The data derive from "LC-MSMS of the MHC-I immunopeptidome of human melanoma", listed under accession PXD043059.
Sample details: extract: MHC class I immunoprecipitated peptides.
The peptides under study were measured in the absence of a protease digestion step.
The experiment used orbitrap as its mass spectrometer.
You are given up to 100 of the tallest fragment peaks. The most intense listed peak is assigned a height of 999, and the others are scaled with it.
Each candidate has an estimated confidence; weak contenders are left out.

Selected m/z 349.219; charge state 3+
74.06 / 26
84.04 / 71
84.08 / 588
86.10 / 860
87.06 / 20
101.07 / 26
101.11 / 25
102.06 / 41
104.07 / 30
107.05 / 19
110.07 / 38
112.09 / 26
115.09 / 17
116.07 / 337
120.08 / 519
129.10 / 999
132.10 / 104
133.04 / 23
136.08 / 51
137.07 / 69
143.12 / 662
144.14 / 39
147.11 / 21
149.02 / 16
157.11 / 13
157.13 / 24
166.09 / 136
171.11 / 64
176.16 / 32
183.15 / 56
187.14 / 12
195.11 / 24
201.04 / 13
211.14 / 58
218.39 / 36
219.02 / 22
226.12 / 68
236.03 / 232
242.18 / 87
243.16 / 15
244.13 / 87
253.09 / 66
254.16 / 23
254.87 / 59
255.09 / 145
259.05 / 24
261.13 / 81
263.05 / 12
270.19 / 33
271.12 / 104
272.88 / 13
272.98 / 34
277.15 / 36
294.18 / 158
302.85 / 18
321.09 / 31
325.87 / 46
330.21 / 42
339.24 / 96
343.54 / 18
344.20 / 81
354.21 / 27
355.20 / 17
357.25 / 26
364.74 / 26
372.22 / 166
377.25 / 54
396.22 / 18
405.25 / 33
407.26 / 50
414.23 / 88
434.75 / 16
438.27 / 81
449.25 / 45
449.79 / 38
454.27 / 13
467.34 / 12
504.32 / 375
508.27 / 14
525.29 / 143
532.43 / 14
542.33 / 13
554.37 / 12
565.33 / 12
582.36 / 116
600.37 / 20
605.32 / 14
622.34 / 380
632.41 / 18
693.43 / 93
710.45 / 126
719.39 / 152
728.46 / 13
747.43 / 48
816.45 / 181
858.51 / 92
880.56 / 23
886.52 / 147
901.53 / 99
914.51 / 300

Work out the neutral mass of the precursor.
A neutral mass of 1044.635 Da follows from (m/z − 1.00728) × 3.

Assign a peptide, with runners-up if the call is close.
GLKDKPLKF
Confidence: 99%

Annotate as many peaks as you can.
| m/z | ion |
|---|---|
| 86.10 | imm. L/I |
| 143.12 | a2 |
| 84.08 | imm. K-NH3 |
| 120.08 | imm. F |
| 504.32 | y4 |
| 372.22 | int. KDK |
| 294.18 | y2 |
| 166.09 | y1 |
| 339.24 | int. KPL |
| 858.51 | y7-NH3 |
| 414.23 | b4 |
| 438.27 | y7 2+ |
| 171.11 | b2 |
| 407.26 | y3 |
| 747.43 | y6 |
| 277.15 | y2-NH3 |
| 101.11 | imm. K |
| 880.56 | b8 |
| 632.41 | y5 |
| 343.54 | prec-NH3 3+ |
| 396.22 | b4-H2O |
| 454.27 | int. DKPL |
| 542.33 | b5 |
| 467.34 | int. KPLK |

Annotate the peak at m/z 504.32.
That peak, m/z 504.32, is y4: the last 4 residues (PLKF), charge 1+.

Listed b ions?
b2, b4, b5 and b8.